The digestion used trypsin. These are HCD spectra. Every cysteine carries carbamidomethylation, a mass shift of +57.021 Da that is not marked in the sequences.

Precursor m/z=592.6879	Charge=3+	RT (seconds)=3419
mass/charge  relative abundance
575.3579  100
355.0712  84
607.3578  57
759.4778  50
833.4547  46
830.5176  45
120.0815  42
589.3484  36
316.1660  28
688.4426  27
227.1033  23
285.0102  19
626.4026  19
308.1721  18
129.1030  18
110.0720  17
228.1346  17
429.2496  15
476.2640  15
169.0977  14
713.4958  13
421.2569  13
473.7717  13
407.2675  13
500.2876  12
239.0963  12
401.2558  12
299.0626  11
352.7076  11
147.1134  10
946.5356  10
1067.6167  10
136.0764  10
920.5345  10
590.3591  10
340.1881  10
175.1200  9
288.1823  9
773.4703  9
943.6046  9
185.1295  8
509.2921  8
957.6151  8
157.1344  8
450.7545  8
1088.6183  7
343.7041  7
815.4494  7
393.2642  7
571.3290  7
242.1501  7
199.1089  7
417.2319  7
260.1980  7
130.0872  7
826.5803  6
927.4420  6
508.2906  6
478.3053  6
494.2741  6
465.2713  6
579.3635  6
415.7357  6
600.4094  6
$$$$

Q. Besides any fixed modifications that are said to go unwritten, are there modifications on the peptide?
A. No.

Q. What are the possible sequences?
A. LGHISVPELAALPAFLK (99%)

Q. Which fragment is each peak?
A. 110.0720 H immonium, 120.0815 F immonium, 129.1030 y1-H2O, 130.0872 y1-NH3, 147.1134 y1, 157.1344 int. LA-CO, 169.0977 int. PA, 185.1295 int. LA, 199.1089 int. PE-CO, 227.1033 int. PE, 260.1980 y2, 288.1823 y5 2+, 308.1721 b3, 316.1660 int. PAF, 340.1881 int. PEL, 343.7041 b7-H2O 2+, 352.7076 b7 2+, 393.2642 a4, 407.2675 y3, 417.2319 b8 2+, 421.2569 b4, 429.2496 int. LPAF, 473.7717 b9 2+, 478.3053 y4, 500.2876 b10-H2O 2+, 508.2906 b5, 509.2921 b10 2+, 575.3579 y5, 579.3635 a6, 589.3484 b6-H2O, 607.3578 b6, 688.4426 y6, 759.4778 y7, 815.4494 b8-H2O, 830.5176 y8, 833.4547 b8, 943.6046 y9, 946.5356 b9, 1088.6183 b11

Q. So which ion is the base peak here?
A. The annotation at m/z 575.3579 is y5, which stands for the last 5 residues (PAFLK), charge 1+.

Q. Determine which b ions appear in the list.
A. b3, b4, b5, b6, b7, b8, b9, b10 and b11.